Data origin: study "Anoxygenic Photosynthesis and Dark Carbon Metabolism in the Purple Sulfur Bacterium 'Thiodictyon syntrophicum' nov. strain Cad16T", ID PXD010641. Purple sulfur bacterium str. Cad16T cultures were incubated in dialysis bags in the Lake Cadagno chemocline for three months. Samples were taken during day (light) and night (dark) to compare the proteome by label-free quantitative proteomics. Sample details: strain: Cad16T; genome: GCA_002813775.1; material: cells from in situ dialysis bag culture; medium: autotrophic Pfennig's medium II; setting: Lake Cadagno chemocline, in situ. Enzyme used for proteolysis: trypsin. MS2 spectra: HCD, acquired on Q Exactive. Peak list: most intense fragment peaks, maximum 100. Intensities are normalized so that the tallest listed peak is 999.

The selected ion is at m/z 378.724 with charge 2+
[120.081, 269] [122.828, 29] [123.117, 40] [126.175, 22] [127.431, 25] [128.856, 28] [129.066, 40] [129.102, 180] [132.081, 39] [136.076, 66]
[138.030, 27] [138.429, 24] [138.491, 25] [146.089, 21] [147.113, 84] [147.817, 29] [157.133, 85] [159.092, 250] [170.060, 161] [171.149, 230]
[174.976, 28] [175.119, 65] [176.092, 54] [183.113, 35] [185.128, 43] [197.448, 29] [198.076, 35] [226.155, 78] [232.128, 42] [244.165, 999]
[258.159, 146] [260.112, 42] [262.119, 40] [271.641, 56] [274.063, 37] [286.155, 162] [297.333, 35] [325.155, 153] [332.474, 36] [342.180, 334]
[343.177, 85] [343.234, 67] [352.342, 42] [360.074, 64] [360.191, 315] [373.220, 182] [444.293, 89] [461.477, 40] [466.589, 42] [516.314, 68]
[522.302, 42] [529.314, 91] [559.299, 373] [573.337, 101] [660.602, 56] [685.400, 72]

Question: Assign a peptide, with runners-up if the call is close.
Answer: AGVWVPK
Confidence: confident, 99%
Close rivals: none close

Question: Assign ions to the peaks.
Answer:
ion	m/z
b2	129.066
y1-H2O	129.102
y1	147.113
immonium W	159.092
y2-H2O	226.155
y2	244.165
int GVW	343.177
y3	343.234
y4	529.314
y6	685.400

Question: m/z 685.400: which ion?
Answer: Assignment for m/z 685.400: y6, i.e. the last 6 residues (GVWVPK), charge 1+.

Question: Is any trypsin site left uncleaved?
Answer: Zero missed sites.

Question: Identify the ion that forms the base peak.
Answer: Identity of m/z 244.165: y2 - the last 2 residues (PK), charge 1+.